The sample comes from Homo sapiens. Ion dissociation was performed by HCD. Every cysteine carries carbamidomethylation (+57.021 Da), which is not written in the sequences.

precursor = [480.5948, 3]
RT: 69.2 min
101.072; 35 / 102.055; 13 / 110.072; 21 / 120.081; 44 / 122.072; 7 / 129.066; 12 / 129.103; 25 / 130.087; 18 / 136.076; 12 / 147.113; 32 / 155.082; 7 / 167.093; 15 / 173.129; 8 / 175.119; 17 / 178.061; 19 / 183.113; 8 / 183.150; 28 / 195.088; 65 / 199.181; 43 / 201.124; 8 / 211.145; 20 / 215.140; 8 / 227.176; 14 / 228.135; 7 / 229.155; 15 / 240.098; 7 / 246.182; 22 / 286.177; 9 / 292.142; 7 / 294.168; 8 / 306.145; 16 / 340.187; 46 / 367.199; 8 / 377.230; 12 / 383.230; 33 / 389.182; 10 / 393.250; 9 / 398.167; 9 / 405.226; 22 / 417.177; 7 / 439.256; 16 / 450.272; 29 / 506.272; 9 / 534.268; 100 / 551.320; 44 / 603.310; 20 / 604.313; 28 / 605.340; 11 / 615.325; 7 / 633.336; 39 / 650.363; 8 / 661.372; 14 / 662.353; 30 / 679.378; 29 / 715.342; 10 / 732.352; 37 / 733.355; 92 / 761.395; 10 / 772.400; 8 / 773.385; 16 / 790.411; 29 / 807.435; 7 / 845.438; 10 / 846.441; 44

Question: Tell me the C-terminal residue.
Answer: Lysine [K].

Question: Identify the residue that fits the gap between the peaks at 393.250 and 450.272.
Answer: The gap comes to 57.022. The residue that fits is glycine (G), residue mass 57.021.

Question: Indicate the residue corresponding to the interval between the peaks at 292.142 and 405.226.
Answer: Gap: 113.084 | Match: leucine or isoleucine (L/I) | Residue mass: 113.084

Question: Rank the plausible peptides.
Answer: GHPIEVQQTGFVK - firm

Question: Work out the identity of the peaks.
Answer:
m/z 147.113: y1
m/z 246.182: y2
m/z 393.250: y3
m/z 450.272: y4
m/z 551.320: y5
m/z 679.378: y6
m/z 807.435: y7
m/z 195.088: b2
m/z 292.142: b3
m/z 405.226: b4
m/z 534.268: b5
m/z 633.336: b6
m/z 761.395: b7
m/z 129.103: y1-H2O
m/z 130.087: y1-NH3
m/z 229.155: y2-NH3
m/z 661.372: y6-H2O
m/z 662.353: y6-NH3
m/z 790.411: y7-NH3
m/z 615.325: b6-H2O
m/z 167.093: a2
m/z 377.230: a4
m/z 506.272: a5
m/z 605.340: a6
m/z 183.150: internal PI-CO
m/z 211.145: internal PI
m/z 228.135: internal VQ
m/z 306.145: internal TGF
m/z 340.187: internal PIE
m/z 439.256: internal PIEV
m/z 101.072: imm. Q
m/z 102.055: imm. E
m/z 110.072: imm. H
m/z 120.081: imm. F

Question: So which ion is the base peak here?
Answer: Peak at m/z 534.268, assigned b5: the first 5 residues (GHPIE), charge 1+.

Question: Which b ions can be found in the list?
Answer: b2, b3, b4, b5, b6 and b7.